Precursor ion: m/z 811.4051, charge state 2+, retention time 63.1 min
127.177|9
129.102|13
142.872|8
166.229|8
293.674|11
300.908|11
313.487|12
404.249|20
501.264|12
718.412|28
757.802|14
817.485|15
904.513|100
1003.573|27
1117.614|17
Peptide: TSSDNNVSVTNVSVAK
P(correct): 90%
Modifications: none | Monoisotopic mass: 1620.7955 Da | Mass error: +0.1 ppm | Species: Homo sapiens | Precursor neutral mass: 1620.796 Da | Order not shown by the fragments: T1-N5, T10-V12, S13-K16
Assignments:
129.102,y1-H2O
404.249,y4
718.412,y7
817.485,y8
904.513,y9
1003.573,y10
1117.614,y11

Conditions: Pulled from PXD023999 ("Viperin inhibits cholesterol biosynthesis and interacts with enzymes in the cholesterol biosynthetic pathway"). Sample from Homo sapiens. Experimental condition: strain: HEK293T; material: cells; genotype: 3x-FLAG empty vector; treatment: anti-FLAG pull-down; extract: anti-FLAG immunoprecipitation. Digest: trypsin. MS2 spectra: HCD, acquired on Orbitrap Fusion.